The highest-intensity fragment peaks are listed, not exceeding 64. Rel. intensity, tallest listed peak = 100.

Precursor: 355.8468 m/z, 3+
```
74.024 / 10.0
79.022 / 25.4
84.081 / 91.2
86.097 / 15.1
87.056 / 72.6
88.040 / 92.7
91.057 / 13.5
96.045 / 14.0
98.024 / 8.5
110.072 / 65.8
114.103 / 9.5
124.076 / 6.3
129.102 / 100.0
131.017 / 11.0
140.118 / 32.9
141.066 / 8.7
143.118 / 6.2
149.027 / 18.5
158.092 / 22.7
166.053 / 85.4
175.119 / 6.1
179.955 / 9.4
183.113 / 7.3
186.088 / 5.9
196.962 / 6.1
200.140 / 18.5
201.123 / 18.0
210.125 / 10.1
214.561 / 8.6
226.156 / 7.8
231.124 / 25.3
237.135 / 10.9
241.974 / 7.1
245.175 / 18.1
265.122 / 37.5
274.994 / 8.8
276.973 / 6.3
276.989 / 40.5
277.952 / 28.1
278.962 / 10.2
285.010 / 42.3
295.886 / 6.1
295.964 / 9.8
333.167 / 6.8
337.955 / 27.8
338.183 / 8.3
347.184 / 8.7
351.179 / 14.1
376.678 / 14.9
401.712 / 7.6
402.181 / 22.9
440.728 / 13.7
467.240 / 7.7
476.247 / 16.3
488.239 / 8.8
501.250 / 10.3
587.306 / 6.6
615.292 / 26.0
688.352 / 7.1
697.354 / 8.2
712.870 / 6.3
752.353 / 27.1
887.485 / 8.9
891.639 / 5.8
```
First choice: NAKHNVHVM[Oxidation]
Confidence in the match: firm
Mass error: +0.0 ppm
Share of listed intensity explained: 44%
Cleavages seen: 8 of 8
Protein: WD repeat-containing protein 13 (WDR13, Q9H1Z4)
Order taken from the database: none
Fragment assignments: 84.08 -> imm. K-NH3, 87.06 -> a1, 110.07 -> imm. H, 158.09 -> a2, 166.05 -> y1, 186.09 -> b2, 201.12 -> y2-CH4SO, 265.12 -> y2, 338.18 -> y3-CH4SO, 351.18 -> int(HNV), 376.68 -> y6^2, 402.18 -> y3, 440.73 -> y7^2, 476.25 -> y8^2, 488.24 -> int(HNVH), 501.25 -> y4, 615.29 -> y5, 688.35 -> y6-CH4SO, 752.35 -> y6, 887.49 -> y8-CH4SO

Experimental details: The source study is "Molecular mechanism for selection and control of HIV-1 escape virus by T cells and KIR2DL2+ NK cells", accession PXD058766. The study's record names Homo sapiens and Human immunodeficiency virus 1. Conditions of this sample: strain: CD4.221-C*12:02; material: B lymphoblastoid cells; treatment: HIV-1 NL4-3 PolV472A infection; genotype: virus Pol V472A mutant; time: 3 days post infection; extract: HLA class I peptides (W6/32 immunoprecipitation); fraction: even fraction pool. No protease digestion was performed before the peptides were measured. Acquisition instrument: Q Exactive HF.